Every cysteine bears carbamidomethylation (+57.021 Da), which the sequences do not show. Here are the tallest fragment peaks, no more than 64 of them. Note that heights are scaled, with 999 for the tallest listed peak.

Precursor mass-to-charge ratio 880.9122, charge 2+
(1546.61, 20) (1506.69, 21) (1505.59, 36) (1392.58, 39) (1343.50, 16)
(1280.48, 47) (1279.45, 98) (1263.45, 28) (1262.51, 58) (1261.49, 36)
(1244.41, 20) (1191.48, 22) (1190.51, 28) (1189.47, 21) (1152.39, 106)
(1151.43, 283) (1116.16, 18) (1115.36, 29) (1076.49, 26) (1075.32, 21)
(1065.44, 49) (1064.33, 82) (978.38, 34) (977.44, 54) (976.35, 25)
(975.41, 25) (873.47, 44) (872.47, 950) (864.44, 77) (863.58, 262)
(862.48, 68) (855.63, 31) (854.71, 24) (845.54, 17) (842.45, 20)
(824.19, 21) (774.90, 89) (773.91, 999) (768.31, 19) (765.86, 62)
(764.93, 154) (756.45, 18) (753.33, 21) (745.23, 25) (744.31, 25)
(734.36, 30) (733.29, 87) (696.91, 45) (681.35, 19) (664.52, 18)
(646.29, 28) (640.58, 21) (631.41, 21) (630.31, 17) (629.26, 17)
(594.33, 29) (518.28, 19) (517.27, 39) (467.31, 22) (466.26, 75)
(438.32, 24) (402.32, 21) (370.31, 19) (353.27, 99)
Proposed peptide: LTPTSANTTEDYQYR picked at isotope +1 (0.85)
PTMs: none
Explained intensity: 4%
Backbone bonds with an ion: 5 of 14
Neutral mass: 1759.810 Da (M+1 peak)
Order not shown by the fragments: L1-A6, T8-E10, Q13-R15
Peak labels: 466.26 y3, 467.31 y3 M+1, 629.26 y4, 744.31 y5, 1075.32 y8, 1189.47 y9

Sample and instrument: The sample comes from Magallana gigas. Sample details: material: gill mitochondria; extract: phosphoprotein-enriched mitochondrial proteins. Digestion: trypsin. Fragment tolerance: 0.5 m/z.